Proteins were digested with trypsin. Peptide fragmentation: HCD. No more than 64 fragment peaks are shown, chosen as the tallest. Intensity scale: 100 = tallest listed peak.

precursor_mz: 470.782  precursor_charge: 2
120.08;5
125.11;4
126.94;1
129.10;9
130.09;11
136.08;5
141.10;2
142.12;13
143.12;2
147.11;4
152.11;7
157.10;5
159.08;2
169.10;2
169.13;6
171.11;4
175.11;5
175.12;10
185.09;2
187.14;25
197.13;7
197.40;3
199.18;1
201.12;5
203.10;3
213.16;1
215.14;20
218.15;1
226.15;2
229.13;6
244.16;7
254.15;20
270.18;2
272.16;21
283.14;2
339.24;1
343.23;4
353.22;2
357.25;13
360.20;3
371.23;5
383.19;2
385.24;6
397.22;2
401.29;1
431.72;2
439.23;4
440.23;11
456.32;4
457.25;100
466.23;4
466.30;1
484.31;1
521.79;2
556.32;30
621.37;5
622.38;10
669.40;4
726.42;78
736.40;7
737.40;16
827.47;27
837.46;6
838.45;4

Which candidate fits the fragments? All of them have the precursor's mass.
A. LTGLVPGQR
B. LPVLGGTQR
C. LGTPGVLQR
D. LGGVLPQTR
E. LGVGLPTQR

A, which is LTGLVPGQR. Counting the matched b and y ions gives 11 for A, 2 for B, 5 for C, 3 for D and 4 for E.

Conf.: confident
Labelled peaks:
143.12	internal GL-CO
159.08	internal TG
171.11	internal GL
187.14	a2
197.13	b2-H2O
213.16	internal LV
215.14	b2
229.13	y4++
244.16	a3
254.15	b3-H2O
270.18	internal GLV
272.16	b3
283.14	internal PGQ
357.25	a4
360.20	y3
371.23	internal TGLV
385.24	b4
440.23	y4-NH3
456.32	a5
457.25	y4
466.30	b5-H2O
484.31	b5
556.32	y5
669.40	y6
726.42	y7
827.47	y8